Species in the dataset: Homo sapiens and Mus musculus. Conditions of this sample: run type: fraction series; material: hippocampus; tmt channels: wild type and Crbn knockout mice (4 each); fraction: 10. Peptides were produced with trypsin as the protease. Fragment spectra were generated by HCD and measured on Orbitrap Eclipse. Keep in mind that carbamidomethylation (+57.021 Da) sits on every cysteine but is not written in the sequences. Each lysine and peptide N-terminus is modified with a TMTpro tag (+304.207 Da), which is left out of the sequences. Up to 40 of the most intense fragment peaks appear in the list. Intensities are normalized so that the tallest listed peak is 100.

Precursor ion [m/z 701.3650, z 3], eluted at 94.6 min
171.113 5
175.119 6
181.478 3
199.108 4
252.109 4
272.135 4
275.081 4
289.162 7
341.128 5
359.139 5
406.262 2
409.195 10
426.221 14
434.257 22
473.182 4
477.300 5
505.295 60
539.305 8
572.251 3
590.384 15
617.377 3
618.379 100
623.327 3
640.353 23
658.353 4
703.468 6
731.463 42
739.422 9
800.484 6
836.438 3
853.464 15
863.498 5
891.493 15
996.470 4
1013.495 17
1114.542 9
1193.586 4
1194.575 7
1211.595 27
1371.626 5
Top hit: EALICPTCNVTIHNR
P(correct): 0.99
Also possible: none found
Molecular formula: C82[13C]7H149N25[15N]2O27S2
Share of listed intensity explained: 97%
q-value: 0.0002
Observed mass: 2101.073 Da
Peak assignments: 171.113 -> internal PT-CO; 175.119 -> y1; 199.108 -> internal PT; 252.109 -> internal HN; 272.135 -> y2-NH3; 275.081 -> internal CN; 289.162 -> y2; 341.128 -> internal CPT-H2O; 359.139 -> internal CPT; 406.262 -> a1; 409.195 -> y3-NH3; 426.221 -> y3; 434.257 -> b1; 473.182 -> internal PTCN; 477.300 -> a2; 505.295 -> b2; 539.305 -> y4; 572.251 -> internal PTCNV; 590.384 -> a3; 618.379 -> b3; 623.327 -> y5-NH3; 640.353 -> y5; 703.468 -> a4; 731.463 -> b4; 739.422 -> y6; 836.438 -> y7-NH3; 853.464 -> y7; 863.498 -> a5; 891.493 -> b5; 996.470 -> y8-NH3; 1013.495 -> y8; 1114.542 -> y9; 1193.586 -> y10-H2O; 1194.575 -> y10-NH3; 1211.595 -> y10; 1371.626 -> y11